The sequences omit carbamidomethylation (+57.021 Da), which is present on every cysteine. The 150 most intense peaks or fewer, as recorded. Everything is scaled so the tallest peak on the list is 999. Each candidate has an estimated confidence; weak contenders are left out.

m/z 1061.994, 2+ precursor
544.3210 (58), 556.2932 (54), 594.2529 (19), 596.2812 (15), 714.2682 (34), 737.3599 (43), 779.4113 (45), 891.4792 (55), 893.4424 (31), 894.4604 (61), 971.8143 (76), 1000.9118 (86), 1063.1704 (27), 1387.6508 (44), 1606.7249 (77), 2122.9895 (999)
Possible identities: {"IQFQGYSQDYNGDYLVGR": "tentative"}
Neutral mass: 2121.973 Da
Fragment annotation: 779.4113 y7 | 893.4424 y8 | 1606.7249 y14 | 737.3599 b6 | 556.2932 b5-H2O | 2122.9895 precursor

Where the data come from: The sample is from Flavobacterium johnsoniae. The study asks what the TamA-like lipoprotein TamL does in the Bacteroidota Flavobacterium johnsoniae, using an IPTG-controlled TamL depletion strain. Cells were grown with IPTG (TamL expressed) or without it (TamL depleted), and outer membrane fractions and outer membrane vesicles were compared by label-free proteomics, with lipidomics and pull-downs as further analyses. Recorded for this sample: medium: CYE medium. The protease here was trypsin. The peptides were measured on timsTOF Pro.